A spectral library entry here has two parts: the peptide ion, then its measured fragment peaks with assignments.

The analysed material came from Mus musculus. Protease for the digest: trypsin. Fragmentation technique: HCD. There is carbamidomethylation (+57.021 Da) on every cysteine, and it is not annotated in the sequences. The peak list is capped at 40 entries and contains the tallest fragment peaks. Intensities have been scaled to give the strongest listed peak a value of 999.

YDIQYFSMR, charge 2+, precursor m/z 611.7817
86.097/999[immonium L/I] 101.072/97[immonium Q] 102.055/106 110.072/252 120.081/389[immonium F] 123.117/371
129.102/319 130.066/108 136.076/671[immonium Y] 147.113/193 173.128/186 175.119/271[y1]
199.181/110 201.124/193 202.107/597 215.138/96 216.122/153 239.095/98
242.150/145 251.102/124[a2] 279.098/263[b2] 284.186/162 284.683/229 296.197/98
299.062/92 318.178/105 325.723/113 355.070/333 356.071/399 357.067/148
485.287/167 498.230/396 540.259/175[y4] 557.439/168 575.449/311 593.460/375
602.304/91 703.322/353[y5] 831.380/245[y6] 944.462/106[y7]
Confidence in the match: high, 99%